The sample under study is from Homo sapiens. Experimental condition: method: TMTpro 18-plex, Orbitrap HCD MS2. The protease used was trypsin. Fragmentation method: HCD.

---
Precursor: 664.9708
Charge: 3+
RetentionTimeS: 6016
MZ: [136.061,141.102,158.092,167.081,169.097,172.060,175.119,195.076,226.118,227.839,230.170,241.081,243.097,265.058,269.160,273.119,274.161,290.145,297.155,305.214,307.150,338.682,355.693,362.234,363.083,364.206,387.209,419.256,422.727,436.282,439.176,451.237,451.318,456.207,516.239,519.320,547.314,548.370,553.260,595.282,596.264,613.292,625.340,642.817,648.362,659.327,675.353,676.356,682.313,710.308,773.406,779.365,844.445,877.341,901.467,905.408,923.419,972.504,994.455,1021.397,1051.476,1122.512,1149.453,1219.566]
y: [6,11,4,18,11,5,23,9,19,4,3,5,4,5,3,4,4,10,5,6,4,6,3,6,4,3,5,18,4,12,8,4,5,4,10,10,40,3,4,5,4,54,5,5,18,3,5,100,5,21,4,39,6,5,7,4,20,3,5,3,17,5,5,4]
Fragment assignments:
175.119 y1
290.145 y2
516.239 y4
613.292 y5
307.150 y5²⁺
877.341 y7
439.176 y7²⁺
1021.397 y9
1149.453 y11
362.234 b1
419.256 b2
547.314 b3
676.356 b4
773.406 b5
844.445 b6
901.467 b7
972.504 b8
158.092 y1-NH3
273.119 y2-NH3
595.282 y5-H2O
596.264 y5-NH3
682.313 y6-H3PO4
779.365 y7-H3PO4
923.419 y9-H3PO4
994.455 y10-H3PO4
1051.476 y11-H3PO4
1122.512 y12-H3PO4
1219.566 y13-H3PO4
659.327 b4-NH3
519.320 a3
648.362 a4
141.102 int PA-CO
169.097 int PA
226.118 int PAG
265.058 int PS[Phospho]
297.155 int PAGA
305.214 whole tag
Peptide candidates:
* [TMTpro]-GGQEPAGAGSPS[Phospho]PPEDR (confidence 99%)
PTMs: a TMTpro tag on the N-terminus and phosphorylation on S12
Mass error: -0.2 ppm
Cleavages seen: 13 of 16
Source protein: Isoform 2 of Protocadherin-1 (PCDH1, Q08174-2)
Protein positions: 1162-1178
Species: Homo sapiens